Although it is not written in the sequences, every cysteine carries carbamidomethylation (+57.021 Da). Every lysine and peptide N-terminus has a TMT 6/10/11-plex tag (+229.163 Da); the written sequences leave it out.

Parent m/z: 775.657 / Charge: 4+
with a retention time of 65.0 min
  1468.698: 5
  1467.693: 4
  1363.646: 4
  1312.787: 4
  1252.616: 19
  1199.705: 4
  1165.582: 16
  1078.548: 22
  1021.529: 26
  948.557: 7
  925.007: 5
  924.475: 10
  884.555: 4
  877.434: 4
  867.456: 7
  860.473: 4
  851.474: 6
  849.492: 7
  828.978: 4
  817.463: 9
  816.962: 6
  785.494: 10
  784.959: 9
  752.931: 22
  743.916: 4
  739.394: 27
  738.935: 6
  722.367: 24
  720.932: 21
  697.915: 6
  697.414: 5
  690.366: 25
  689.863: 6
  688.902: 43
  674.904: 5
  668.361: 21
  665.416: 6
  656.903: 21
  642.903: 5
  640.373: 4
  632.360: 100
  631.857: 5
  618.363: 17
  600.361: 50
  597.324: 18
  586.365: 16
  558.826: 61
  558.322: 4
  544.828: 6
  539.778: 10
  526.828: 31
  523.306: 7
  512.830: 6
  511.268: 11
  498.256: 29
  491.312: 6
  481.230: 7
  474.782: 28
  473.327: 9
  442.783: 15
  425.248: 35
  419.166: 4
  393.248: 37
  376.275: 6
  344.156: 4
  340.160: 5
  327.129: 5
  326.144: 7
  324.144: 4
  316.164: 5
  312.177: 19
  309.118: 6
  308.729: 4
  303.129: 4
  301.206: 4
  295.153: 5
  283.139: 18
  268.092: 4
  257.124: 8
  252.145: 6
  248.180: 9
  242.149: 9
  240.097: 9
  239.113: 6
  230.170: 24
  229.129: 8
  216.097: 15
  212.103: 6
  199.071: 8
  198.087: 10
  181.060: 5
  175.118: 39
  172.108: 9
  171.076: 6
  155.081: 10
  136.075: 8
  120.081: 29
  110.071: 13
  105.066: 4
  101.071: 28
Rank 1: M(+15.99)KDVPAFLQQSQSSGPGQAAVWHR [secure, 99%]
Elemental formula: C131[13C]8H217N37[15N]2O39S; Theoretical neutral mass: 3098.6126 Da; Source protein: 26S proteasome non-ATPase regulatory subunit 13 (Psmd13, Q9WVJ2); Residues: 1-24; Protein's organism: Mus musculus; Precursor neutral mass: 3098.599 Da; Residues the ladder does not order: M1-D3
Identified fragments: 175.118 = y1+; 312.177 = y2+; 498.256 = y3+; 597.324 = y4+; 668.361 = y5+; 739.394 = y6+; 867.456 = y7+; 924.475 = y8+; 1021.529 = y9+; 511.268 = y9++; 1078.548 = y10+; 539.778 = y10++; 1165.582 = y11+; 1252.616 = y12+; 1467.693 = y14+; 849.492 = b3+; 425.248 = b3++; 948.557 = b4+; 474.782 = b4++; 523.306 = b5++; 558.826 = b6++; 632.360 = b7++; 688.902 = b8++; 752.931 = b9++; 816.962 = b10++; 860.473 = b11++; 295.153 = y2-NH3+; 481.230 = y3-NH3+; 722.367 = y6-NH3+; 1363.646 = y13-NH3+; 785.494 = b3-CH4SO+; 884.555 = b4-CH4SO+; 851.474 = b11-H2O++; 155.081 = GP internal; 198.087 = QS-H2O internal; 212.103 = GPG internal; 216.097 = QS internal; 229.129 = QQ-CO internal; 242.149 = LQ internal; 257.124 = QQ internal; 283.139 = PGQ internal; 303.129 = SQS internal; 316.164 = PAF internal; 324.144 = WH internal; 326.144 = QQS-H2O internal; 340.160 = GPGQ internal; 344.156 = QQS internal; 101.071 = Q immonium; 110.071 = H immonium; 120.081 = F immonium; 230.170 = tag ion; 817.463 = b10++ iso1; 1468.698 = y14+ iso1

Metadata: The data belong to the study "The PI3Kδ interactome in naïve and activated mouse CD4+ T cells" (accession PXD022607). The sample was obtained from Mus musculus. The sample: material: CD4+ T cell blasts; extract: streptavidin affinity purification; mixed: p110δ-AviTag vs control pull-down, unstimulated vs TCR-stimulated. Cleaved with trypsin. MS/MS on Q Exactive Plus, fragmentation by HCD.